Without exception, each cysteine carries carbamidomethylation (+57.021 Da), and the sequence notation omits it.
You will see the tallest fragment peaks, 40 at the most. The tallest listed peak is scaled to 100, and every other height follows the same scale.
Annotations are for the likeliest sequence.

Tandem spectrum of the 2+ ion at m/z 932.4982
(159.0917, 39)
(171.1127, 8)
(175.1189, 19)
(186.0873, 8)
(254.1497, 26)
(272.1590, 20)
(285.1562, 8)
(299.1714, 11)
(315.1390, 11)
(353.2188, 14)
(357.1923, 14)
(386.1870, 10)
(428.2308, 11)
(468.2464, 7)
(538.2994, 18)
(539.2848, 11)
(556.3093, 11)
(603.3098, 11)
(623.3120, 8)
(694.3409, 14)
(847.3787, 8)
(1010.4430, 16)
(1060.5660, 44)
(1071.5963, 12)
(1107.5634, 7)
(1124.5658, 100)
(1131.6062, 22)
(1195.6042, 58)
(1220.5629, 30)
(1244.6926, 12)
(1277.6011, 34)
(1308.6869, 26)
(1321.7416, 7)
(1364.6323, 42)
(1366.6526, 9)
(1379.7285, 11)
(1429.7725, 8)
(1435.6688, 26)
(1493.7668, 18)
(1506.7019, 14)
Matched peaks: y5 623.3120, y6 +A 694.3409, y10 1124.5658, y11 +A 1195.6042, y12 +I 1308.6869, y13 +A 1379.7285, y14 +N 1493.7668, b2 +GI 171.1127, b3 +T 272.1590, b6 +VNA 556.3093, y10-64 1060.5660, y11-64 1131.6062, y12-64 1244.6926, y14-64 1429.7725, b3-18 254.1497, b4-18 353.2188, b5-17 468.2464, b6-18 538.2994, b6-17 539.2848, internal NA 186.0873, internal VNA 285.1562, internal NAI 299.1714, internal PGYIAT 603.3098
Best hit: GITVNAIAPGYIATEM[+15.9949]VK - confident
Formula: C83H138N20O26S | Monoisotopic mass: 1862.9812 Da | Precursor mass error: +0.4 ppm | Explained intensity: 60% | Backbone bonds with an ion: 9 of 17 | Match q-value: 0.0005 | Order not shown by the fragments: G1-I2, P9-I12, T14-K18

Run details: Biological source: Methylocystis hydrogenophila. Cell pellets lysed by sonication in 2% sodium deoxycholate with TCEP at 95 °C, alkylated with iodoacetamide, digested with LysC and trypsin, SDC removed with TFA, C18 desalted; label-free LC-MS/MS on Q Exactive. Sample details: strain: SC2; material: cells. The sample was digested using trypsin. Instrument = Q Exactive.